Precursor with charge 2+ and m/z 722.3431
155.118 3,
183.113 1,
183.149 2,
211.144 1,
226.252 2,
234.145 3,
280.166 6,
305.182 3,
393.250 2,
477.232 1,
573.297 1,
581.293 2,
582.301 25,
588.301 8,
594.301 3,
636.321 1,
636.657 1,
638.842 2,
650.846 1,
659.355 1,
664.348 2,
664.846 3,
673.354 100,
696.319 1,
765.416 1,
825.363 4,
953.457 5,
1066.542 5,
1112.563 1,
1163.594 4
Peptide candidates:
- S[Phospho]LPLKEDFEASK, 0.99
PTMs: phosphorylation on S1; Molecular formula: C61H99N14O24P; Calculated monoisotopic mass: 1442.6694 Da; Precursor mass error: +1.5 ppm; Intensity explained: 87%; Bond coverage: 9 of 11; Neutral mass: 1442.672 Da; Stretches of unproven order: F8-E9, S11-K12
Explained peaks: 673.354 precursor-98(2+), 582.301 y10(2+), 280.166 b3-98, 953.457 y8, 1066.542 y9, 825.363 y7, 1163.594 y10, 234.145 y2, 305.182 y3, 581.293 y5, 183.149 LP-28 internal, 638.842 y11(2+), 393.250 b4-98, 696.319 y6, 211.144 LP internal, 765.416 b7-98, 183.113 b2-98, 1112.563 b10-98, 573.297 y10-18(2+), 477.232 y8(2+)

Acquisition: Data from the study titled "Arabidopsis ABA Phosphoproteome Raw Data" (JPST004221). The sample comes from Arabidopsis thaliana. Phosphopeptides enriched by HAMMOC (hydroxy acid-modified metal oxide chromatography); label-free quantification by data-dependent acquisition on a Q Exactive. Sample conditions: strain: Col-0; genotype: wild type; material: shoot; treatment: abscisic acid (ABA); dose: 50 µM; time: 90 min; extract: phosphopeptide enrichment (HAMMOC). Protease for the digest: trypsin. How were the spectra acquired? On Q Exactive, using HCD.